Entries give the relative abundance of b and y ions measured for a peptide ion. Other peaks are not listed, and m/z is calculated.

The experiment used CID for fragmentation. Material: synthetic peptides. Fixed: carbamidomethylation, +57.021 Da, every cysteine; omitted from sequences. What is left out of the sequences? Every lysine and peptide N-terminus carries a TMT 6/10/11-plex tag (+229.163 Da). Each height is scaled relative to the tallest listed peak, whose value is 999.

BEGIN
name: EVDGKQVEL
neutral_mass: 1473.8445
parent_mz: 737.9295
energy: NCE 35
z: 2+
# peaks
359.213 | 130 <b1>
360.213 | 20 <y3>
458.281 | 80 <b2>
494.297 | 80 <b5 2+>
558.327 | 400 <b6 2+>
573.308 | 949 <b3>
607.861 | 300 <b7 2+>
630.330 | 20 <b4>
672.382 | 999 <b8 2+>
845.529 | 20 <y5>
902.551 | 799 <y6>
987.588 | 20 <b5>
1017.578 | 100 <y7>
1115.646 | 10 <b6>
1116.646 | 100 <y8>
END

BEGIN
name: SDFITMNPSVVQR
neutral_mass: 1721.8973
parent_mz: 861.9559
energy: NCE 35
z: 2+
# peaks
303.178 | 19 <y2>
317.202 | 94 <b1>
343.203 | 38 <y6 2+>
402.246 | 57 <y3>
432.229 | 829 <b2>
501.314 | 38 <y4>
516.269 | 19 <y9 2+>
579.298 | 377 <b3>
588.346 | 57 <y5>
685.399 | 452 <y6>
692.382 | 434 <b4>
703.858 | 19 <y12 2+>
793.429 | 207 <b5>
799.442 | 415 <y7>
924.470 | 264 <b6>
930.483 | 302 <y8>
1031.530 | 622 <y9>
1038.513 | 584 <b7>
1135.566 | 19 <b8>
1144.614 | 320 <y10>
1222.598 | 57 <b9>
1291.683 | 999 <y11>
1321.666 | 113 <b10>
1406.710 | 132 <y12>
1420.734 | 94 <b11>
1548.793 | 151 <b12>
END

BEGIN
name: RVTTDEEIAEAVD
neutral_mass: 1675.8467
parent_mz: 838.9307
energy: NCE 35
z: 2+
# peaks
386.271 | 20 <b1>
466.256 | 20 <b6 2+>
485.340 | 20 <b2>
530.777 | 70 <b7 2+>
586.387 | 40 <b3>
587.319 | 90 <b8 2+>
617.314 | 20 <y6>
622.838 | 140 <b9 2+>
687.435 | 549 <b4>
722.878 | 999 <b11 2+>
746.357 | 40 <y7>
772.412 | 490 <b12 2+>
802.462 | 190 <b5>
931.505 | 20 <b6>
1060.547 | 60 <b7>
1173.631 | 70 <b8>
1244.668 | 40 <b9>
1373.711 | 10 <b10>
1444.748 | 30 <b11>
END

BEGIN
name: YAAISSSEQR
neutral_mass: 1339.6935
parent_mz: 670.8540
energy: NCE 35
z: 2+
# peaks
303.178 | 729 <y2>
393.234 | 360 <b1>
432.220 | 30 <y3>
464.271 | 310 <b2>
519.252 | 70 <y4>
535.308 | 500 <b3>
606.284 | 120 <y5>
648.392 | 599 <b4>
693.316 | 370 <y6>
735.424 | 270 <b5>
806.400 | 290 <y7>
822.456 | 130 <b6>
877.437 | 410 <y8>
909.488 | 160 <b7>
948.474 | 679 <y9>
1038.531 | 999 <b8>
1166.589 | 210 <b9>
END

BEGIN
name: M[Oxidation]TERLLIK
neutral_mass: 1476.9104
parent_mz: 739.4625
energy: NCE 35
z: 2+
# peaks
376.276 | 999 <y1>
377.206 | 130 <b1>
436.318 | 270 <y5 2+>
478.253 | 50 <b2>
489.360 | 579 <y2>
495.286 | 40 <b6 2+>
500.839 | 180 <y6 2+>
551.363 | 210 <y7 2+>
551.828 | 50 <b7 2+>
602.444 | 190 <y3>
607.296 | 519 <b3>
715.528 | 380 <y4>
763.397 | 100 <b4>
871.629 | 769 <y5>
876.481 | 70 <b5>
989.565 | 190 <b6>
1000.672 | 80 <y6>
1101.719 | 250 <y7>
1102.649 | 729 <b7>
END